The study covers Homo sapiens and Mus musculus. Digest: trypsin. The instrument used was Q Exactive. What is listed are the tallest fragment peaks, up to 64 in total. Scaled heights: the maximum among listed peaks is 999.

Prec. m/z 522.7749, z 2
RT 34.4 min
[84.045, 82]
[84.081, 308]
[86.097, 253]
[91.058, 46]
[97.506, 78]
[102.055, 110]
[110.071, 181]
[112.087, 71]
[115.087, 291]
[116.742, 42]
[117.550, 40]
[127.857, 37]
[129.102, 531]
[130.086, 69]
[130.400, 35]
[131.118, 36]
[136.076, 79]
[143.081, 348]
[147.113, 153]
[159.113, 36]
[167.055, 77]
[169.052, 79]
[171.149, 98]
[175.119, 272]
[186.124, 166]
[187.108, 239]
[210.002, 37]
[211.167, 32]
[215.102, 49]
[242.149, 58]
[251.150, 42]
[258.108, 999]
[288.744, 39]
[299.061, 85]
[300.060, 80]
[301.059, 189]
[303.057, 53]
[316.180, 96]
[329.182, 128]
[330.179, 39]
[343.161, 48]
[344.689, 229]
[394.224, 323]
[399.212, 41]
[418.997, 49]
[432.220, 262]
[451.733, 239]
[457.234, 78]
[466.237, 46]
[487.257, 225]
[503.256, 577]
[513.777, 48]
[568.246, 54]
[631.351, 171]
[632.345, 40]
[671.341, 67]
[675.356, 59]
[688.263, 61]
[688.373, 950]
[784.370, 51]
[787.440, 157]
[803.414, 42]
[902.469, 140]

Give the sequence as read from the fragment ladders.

The precursor appears at m/z 522.7749 with charge 2+; its neutral mass is 1043.535 Da.

We read the y series from the C-terminus, starting from water plus a proton (19.018):
y1 175.119: +156.101 = R
y ion 432.220: +257.101 = a gap that may be A + W, or C(+57.02) + P, or E + Q (this step gives no order)
y ion 503.256: +71.036 = A
y ion 631.351: +128.095 = K
y ion 688.373: +57.022 = G
y ion 787.440: +99.067 = V
y ion 902.469: +115.029 = D
Gap between the last y ion and the whole peptide (MH+): 142.07 = a gap consistent with A + A

In the b series, reading runs from the N-terminus and begins at a proton (1.007):
b2 143.081: +142.074 = a gap consistent with A + A
b3 258.108: +115.027 = D

So far the sequence reads [gap 142.074]DVGKA[gap 257.101]R, with masses in place of the unread parts.

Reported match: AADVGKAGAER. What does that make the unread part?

142.074 Da is AA, whose residues add up to 142.074.
257.101 Da is GAE, whose residues add up to 257.101.
The peptide's calculated mass is 1043.536 Da.

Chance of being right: 99%
Ion assignments:
84.05 → imm E-H2O
84.08 → imm K-NH3
102.06 → imm E
112.09 → imm R-NH3
115.09 → a2
143.08 → b2
175.12 → y1
186.12 → GK internal
187.11 → DV-CO internal
215.10 → DV internal
258.11 → b3
316.18 → y6²⁺
343.16 → ADVG internal
344.69 → y7²⁺
394.22 → y8²⁺
432.22 → y4
451.73 → y9²⁺
487.26 → y10²⁺
503.26 → y5
631.35 → y6
671.34 → y7-NH3
688.37 → y7
787.44 → y8
902.47 → y9